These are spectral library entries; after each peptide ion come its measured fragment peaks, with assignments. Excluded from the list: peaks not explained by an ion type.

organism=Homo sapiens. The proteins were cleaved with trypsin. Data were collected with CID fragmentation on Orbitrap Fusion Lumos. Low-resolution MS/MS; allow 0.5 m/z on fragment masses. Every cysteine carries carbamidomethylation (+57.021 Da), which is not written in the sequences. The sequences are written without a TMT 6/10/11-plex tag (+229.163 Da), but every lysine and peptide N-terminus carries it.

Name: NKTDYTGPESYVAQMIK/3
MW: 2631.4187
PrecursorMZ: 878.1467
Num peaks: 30
376.36 25 y1+
377.27 6 y1+ isotope
459.45 33 b4++
489.29 23 y2+
591.56 9 b6++
620.35 40 y3+
731.43 9 y4-NH3+
732.73 16 b9++
748.47 28 y4+
749.43 6 y4+ isotope
776.69 39 b10++
819.51 53 y5+
820.47 24 y5+ isotope
848.90 20 b11-H2O++
858.23 44 b11++
907.70 100 b12++
917.58 9 b4+
918.59 23 y6+
919.57 10 y6+ isotope
943.25 60 b13++
1007.32 53 b14++
1072.75 45 b15++
1080.55 6 b5+
1081.59 16 y7+
1129.47 37 b16++
1168.71 9 y8+
1181.64 7 b6+
1238.81 15 b7+
1239.78 9 b7+ isotope
1715.86 6 y13+
Estimated probability: 0.99